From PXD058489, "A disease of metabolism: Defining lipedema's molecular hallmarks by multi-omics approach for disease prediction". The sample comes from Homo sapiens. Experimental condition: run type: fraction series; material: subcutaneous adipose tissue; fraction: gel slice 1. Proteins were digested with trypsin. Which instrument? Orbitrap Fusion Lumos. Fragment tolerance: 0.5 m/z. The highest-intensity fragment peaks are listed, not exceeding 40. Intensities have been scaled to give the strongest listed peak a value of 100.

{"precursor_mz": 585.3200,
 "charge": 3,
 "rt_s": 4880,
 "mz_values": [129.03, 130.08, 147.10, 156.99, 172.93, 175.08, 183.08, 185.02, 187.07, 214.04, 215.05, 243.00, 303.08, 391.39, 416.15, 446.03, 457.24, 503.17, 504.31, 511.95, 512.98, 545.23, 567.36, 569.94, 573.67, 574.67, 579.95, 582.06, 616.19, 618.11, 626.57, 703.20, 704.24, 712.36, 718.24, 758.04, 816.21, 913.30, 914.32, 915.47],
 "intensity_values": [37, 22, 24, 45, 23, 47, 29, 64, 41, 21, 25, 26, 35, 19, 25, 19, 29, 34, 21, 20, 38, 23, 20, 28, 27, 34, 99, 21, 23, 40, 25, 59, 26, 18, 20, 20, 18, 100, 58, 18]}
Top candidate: IAIENGDQPLSAELKR
Reliability: very high
Theoretical neutral mass: 1752.9370 Da | Bonds covered: 9 of 15 | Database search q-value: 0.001 | Protein: Son of sevenless homolog 1 (SOS1, Q07889) | Species: Homo sapiens
Ions assigned:
* 175.08 = y1 +R
* 303.08 = y2 +K
* 416.15 = y3 +L
* 545.23 = y4 +E
* 616.19 = y5 +A
* 703.20 = y6 +S
* 816.21 = y7 +L
* 913.30 = y8 +P
* 457.24 = y8^2
* 185.02 = b2 +IA
* 156.99 = a2 or y1-18
* 569.94 = b11^2 or y10-18^2
* 704.24 = y6+i
* 914.32 = y8+i